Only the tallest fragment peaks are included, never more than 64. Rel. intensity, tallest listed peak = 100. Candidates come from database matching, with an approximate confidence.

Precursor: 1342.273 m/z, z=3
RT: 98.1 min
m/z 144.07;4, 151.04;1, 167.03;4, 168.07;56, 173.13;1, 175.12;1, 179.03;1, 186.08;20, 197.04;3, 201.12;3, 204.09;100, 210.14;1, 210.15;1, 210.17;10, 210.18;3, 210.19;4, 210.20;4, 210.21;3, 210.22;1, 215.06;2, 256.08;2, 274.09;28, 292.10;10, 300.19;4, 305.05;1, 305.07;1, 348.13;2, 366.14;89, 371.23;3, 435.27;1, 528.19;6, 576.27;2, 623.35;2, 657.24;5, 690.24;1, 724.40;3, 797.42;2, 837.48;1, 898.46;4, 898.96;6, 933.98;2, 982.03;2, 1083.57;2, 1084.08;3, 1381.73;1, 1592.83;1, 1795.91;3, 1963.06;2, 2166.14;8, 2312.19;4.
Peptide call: TVVAPSTEGGLN(+2059.73)LTSTFLR as its M+2 isotope [90%]
PTMs: an N-glycan of composition HexNAc4Hex5Fuc1NeuAc1 on N12
Calculated monoisotopic mass: 4021.7771 Da
Explained intensity: 85%
Cleavages seen: 8 of 18
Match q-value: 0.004
Source protein: Prostaglandin-H2 D-isomerase (Ptgds, O09114)
Species: Mus musculus
Measured neutral mass: 4023.797 Da (M+2 peak)
Residues whose order the peaks leave open: T1-V2, P5-N12, S15-T16, F17-L18
Peak identities:
- HexNAc fragment, 144.07
- HexNAc-2H2O, 168.07
- a2, 173.13
- y1, 175.12
- HexNAc-H2O, 186.08
- b2, 201.12
- HexNAc, 204.09
- NeuAc-H2O, 274.09
- NeuAc, 292.10
- b3, 300.19
- HexHexNAc, 366.14
- b4, 371.23
- y3, 435.27
- Hex2HexNAc, 528.19
- y5, 623.35
- HexHexNAcNeuAc, 657.24
- y6, 724.40
- y7, 837.48
- Y0++, 982.03
- Y1++, 1083.57
- Y1++ M+1, 1084.08
- y15, 1592.83
- Y0, 1963.06
- Y1, 2166.14
- Y1+Fuc, 2312.19

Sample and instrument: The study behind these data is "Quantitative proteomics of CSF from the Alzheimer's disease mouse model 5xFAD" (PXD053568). The sample was taken from Mus musculus. Recorded for this sample: material: cerebrospinal fluid. The digest was prepared with trypsin. The measurements used Q Exactive HF as the mass spectrometer and HCD for fragmentation.